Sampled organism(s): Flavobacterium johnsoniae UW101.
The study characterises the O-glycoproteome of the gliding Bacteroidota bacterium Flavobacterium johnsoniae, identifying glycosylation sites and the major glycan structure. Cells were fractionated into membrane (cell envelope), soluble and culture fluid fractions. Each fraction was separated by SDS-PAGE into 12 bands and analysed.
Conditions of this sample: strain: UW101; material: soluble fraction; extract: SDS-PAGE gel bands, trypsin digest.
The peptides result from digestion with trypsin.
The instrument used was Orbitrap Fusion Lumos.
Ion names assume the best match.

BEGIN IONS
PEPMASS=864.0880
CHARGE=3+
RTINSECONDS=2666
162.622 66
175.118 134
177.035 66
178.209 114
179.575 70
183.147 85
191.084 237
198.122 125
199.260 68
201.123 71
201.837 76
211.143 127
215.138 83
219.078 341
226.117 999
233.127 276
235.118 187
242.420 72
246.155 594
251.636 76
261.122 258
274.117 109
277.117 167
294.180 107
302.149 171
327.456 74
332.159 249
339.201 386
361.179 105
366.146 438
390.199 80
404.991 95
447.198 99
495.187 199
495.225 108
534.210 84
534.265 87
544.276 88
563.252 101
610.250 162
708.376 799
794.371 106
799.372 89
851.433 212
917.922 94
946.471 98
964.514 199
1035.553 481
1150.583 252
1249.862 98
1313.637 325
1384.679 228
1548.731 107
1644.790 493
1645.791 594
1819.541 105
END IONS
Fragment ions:
y1+ +R 175.118
y2+ +A 246.155
y3+ +D 361.179
y6+ +PHI 708.376
y7+ +E[+14.0157] 851.433
y8+ +L 964.514
y9+ +A 1035.553
y10+ +D 1150.583
y11+ +Y 1313.637
y12+ +A 1384.679
y14+ +PY 1644.790
b2+ +M[+15.9949]A 219.078
b3+ +F 366.146
b4+ +E 495.187
b8+ 946.471
b3-CH4SO+ 302.149
b5-CH4SO+ 544.276
a2+ 191.084
internal-LP-CO 183.147
internal-PQ-CO 198.122
internal-LP 211.143
internal-PQ 226.117
internal-PY-CO 233.127
internal-PH 235.118
internal-PY 261.122
internal-FE 277.117
internal-PYA 332.159
internal-LPQ 339.201
internal-FEL 390.199
internal-PHIDA 534.265
internal-PYAYD 610.250
y14+ iso1 1645.791
First choice: M[+15.9949]AFELPQLPYAYDALE[+14.0157]PHIDAR 0.90
PTMs: oxidation on M1 and methylation on E16
Molecular formula: C119H176N28O35S
Bond coverage: 14 of 21
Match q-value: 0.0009
Taxon: Flavobacterium johnsoniae
Observed mass: 2589.242 Da